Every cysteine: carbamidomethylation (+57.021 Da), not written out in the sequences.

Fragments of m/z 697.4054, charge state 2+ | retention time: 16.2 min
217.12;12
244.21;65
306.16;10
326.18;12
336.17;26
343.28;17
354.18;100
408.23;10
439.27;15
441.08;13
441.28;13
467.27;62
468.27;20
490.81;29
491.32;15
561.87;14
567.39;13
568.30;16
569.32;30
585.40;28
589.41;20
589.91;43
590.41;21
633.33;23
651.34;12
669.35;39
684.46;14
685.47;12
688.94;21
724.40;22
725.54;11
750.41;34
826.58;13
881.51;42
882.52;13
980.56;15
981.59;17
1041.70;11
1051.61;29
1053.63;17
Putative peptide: SEHLTTVLVAVPK [99%]
Formula: C63H108N16O19 | Monoisotopic mass: 1392.7977 Da | Mass error: -1.0 ppm | Protein: V-type proton ATPase subunit C (VMA5, P31412) | Residues: 188-200 | Residues whose order the peaks leave open: S1-E2, V7-L8, P12-K13
Labelled peaks:
217.12;12 (b2)
244.21;65 (y2)
306.16;10 (unassigned)
326.18;12 (a3)
336.17;26 (b3-H2O)
343.28;17 (y3)
354.18;100 (b3)
408.23;10 (unassigned)
439.27;15 (a4)
441.08;13 (unassigned)
441.28;13 (b8 2+)
467.27;62 (b4)
468.27;20 (b4 13C)
490.81;29 (b9 2+)
491.32;15 (unassigned)
561.87;14 (unassigned)
567.39;13 (unassigned)
568.30;16 (b5)
569.32;30 (unassigned)
585.40;28 (unassigned)
589.41;20 (y11 2+)
589.91;43 (unassigned)
590.41;21 (unassigned)
633.33;23 (unassigned)
651.34;12 (b6-H2O)
669.35;39 (b6)
684.46;14 (unassigned)
685.47;12 (unassigned)
688.94;21 (unassigned)
724.40;22 (unassigned)
725.54;11 (y7)
750.41;34 (b7-H2O)
826.58;13 (y8)
881.51;42 (b8)
882.52;13 (b8 13C)
980.56;15 (b9)
981.59;17 (unassigned)
1041.70;11 (unassigned)
1051.61;29 (b10)
1053.63;17 (unassigned)

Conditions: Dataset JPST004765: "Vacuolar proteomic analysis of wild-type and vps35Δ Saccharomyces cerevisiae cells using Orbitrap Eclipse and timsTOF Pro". This sample is of Saccharomyces cerevisiae origin. The sample: strain: BY4741; material: isolated vacuoles; genotype: vps35 deletion; time: stationary phase. Cleaved with trypsin. Fragment tolerance: 0.5 m/z.